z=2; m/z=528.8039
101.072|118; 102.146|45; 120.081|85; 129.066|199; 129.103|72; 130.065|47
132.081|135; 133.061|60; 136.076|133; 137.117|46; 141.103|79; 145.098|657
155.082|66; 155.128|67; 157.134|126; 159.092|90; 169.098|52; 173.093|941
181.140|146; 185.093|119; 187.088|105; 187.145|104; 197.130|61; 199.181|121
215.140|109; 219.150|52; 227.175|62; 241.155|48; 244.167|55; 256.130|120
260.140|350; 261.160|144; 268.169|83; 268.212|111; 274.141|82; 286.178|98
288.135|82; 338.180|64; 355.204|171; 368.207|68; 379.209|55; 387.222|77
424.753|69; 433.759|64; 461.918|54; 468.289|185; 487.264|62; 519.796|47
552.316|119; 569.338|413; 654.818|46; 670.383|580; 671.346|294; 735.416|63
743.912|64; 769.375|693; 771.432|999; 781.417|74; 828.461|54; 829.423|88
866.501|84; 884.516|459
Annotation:
  181.14 y1 +R[Label:13C(6)]
  268.17 y2 +S
  355.20 y3 +S
  468.29 y4 +I
  569.34 y5 +T
  670.38 y6 +T
  771.43 y7 +T
  884.52 y8 +L
  173.09 b2 +TA
  286.18 b3 +L
  387.22 b4 +T
  338.18 y3-NH3
  866.50 y8-H2O
  433.76 y8-H2O^2
  155.08 b2-H2O
  145.10 a2
  519.80 p-H2O^2
  187.15 int LT-CO
  197.13 int LT-H2O
  215.14 int LT
Hits:
1) TALTTTISSR[Label:13C(6)] 0.99
Elemental formula: C37[13C]6H79N13O17 | Bond coverage: 8 of 9 | Protein: Methylthioribose-1-phosphate isomerase (MRI1, Q9BV20) | Position in protein: 351-360 | Observed mass: 1055.593 Da | Order not shown by the fragments: T1-A2

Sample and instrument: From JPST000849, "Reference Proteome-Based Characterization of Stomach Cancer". Taxon: Homo sapiens. Sample conditions: strain: MKN-74; material: cells; health: stomach cancer; fraction: fraction 7. The protein sample was treated with trypsin for digestion. The mass spectrometer used was Q Exactive, with HCD as the fragmentation method.